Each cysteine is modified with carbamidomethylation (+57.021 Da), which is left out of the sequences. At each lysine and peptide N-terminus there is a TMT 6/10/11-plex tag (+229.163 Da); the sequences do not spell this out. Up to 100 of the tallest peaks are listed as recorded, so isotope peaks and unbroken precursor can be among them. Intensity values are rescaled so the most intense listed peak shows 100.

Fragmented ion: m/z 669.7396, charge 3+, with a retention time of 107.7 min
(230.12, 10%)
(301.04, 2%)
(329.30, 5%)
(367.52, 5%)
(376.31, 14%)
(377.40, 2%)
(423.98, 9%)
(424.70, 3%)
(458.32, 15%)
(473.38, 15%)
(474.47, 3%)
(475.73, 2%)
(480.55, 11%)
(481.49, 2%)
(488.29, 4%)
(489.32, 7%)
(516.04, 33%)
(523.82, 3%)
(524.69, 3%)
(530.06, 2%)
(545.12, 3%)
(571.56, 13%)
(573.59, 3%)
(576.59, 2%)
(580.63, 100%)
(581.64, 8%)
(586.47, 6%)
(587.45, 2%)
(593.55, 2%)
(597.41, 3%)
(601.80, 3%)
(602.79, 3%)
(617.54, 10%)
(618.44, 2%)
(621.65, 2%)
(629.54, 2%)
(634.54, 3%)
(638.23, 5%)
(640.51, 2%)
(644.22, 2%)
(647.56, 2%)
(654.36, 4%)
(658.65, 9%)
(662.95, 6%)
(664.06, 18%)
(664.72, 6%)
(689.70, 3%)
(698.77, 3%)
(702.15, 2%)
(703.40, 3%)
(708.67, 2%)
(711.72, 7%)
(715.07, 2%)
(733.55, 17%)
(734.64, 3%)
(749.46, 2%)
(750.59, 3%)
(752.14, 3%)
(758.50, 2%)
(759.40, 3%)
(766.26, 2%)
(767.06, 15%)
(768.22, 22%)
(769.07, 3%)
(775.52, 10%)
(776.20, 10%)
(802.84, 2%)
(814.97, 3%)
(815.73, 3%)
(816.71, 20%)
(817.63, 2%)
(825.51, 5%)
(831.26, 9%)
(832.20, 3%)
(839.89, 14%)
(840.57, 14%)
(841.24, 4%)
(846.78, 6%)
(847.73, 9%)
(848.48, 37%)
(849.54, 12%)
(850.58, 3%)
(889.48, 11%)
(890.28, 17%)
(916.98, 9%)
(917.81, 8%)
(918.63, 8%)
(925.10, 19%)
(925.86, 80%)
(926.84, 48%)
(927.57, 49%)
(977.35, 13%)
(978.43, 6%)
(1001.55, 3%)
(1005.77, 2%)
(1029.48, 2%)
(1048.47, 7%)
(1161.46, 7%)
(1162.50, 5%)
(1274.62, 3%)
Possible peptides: {"VEQFDEALIKK": 0.99}
Modified residues: only the fixed ones
Theoretical neutral mass: 2006.2021 Da
Error: -2.5 ppm
Intensity explained: 41%
Bond coverage: 9 of 10
From protein: E1 ubiquitin-activating enzyme (uba1, A0A671UQN0)
Protein positions: 408-418
Measured neutral mass: 2006.197 Da
Stretches of unproven order: F4-D5
Annotated peaks: 329.30 is b1, 376.31 is y1, 377.40 is y1 13C, 423.98 is y3^2, 424.70 is b5^2, 458.32 is b2, 480.55 is y4^2 or b6-H2O^2, 489.32 is b6^2, 516.04 is y5^2, 571.56 is y6-H2O^2, 580.63 is y6^2, 586.47 is b3, 587.45 is b3 13C, 664.06 is prec-H2O^3, 733.55 is y2, 734.64 is y2 13C, 775.52 is y9^2, 816.71 is b10^2, 831.26 is y10-H2O^2, 839.89 is y10^2, 846.78 is y3, 848.48 is b5, 849.54 is b5 13C, 1048.47 is b7, 1274.62 is b9

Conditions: The biological material was derived from Sparus aurata. Digest: trypsin. Ion dissociation was performed by CID. Expect fragment mass errors of up to 0.5 m/z.